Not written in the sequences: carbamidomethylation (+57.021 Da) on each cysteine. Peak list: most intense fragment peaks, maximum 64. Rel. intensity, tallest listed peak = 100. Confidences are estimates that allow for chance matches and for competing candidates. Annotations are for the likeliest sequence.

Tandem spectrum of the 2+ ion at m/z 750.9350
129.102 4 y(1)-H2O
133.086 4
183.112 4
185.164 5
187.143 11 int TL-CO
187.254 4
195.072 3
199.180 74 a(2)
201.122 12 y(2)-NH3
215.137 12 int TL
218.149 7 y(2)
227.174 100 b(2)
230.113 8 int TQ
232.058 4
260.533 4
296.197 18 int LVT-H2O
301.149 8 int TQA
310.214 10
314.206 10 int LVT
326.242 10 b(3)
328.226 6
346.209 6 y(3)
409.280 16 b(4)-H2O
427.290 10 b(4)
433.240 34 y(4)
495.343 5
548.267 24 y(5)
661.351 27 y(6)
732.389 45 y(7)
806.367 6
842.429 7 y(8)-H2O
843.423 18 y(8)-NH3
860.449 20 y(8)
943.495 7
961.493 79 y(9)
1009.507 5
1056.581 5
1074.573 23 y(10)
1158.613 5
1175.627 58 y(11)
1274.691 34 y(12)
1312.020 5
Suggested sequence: ILVTLTQALDSQAK - almost certain, 99%
PTMs: none | Elemental formula: C66H117N17O22 | Mass error: -0.3 ppm | Intensity explained: 89% | Bonds covered: 11 of 13 | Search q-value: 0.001 | Stretches of unproven order: A13-K14

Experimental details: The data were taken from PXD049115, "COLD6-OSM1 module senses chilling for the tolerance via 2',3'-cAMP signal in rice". The material is from Oryza sativa. Three-leaf seedlings chilled at 4 °C for 1 h; total protein extracted, pre-cleared on protein A/G beads, immunoprecipitated with anti-GFP antibody, separated by SDS-PAGE; analysed on an Orbitrap Fusion Lumos. Sample conditions: material: seedling; genotype: COLD6ind-GFP transgenic; treatment: chilling 4 °C; time: 1 h chilling, three-leaf stage; extract: anti-GFP co-immunoprecipitation. The peptides result from digestion with trypsin. The peptide ions were fragmented by HCD; the mass spectrometer was Orbitrap Fusion Lumos.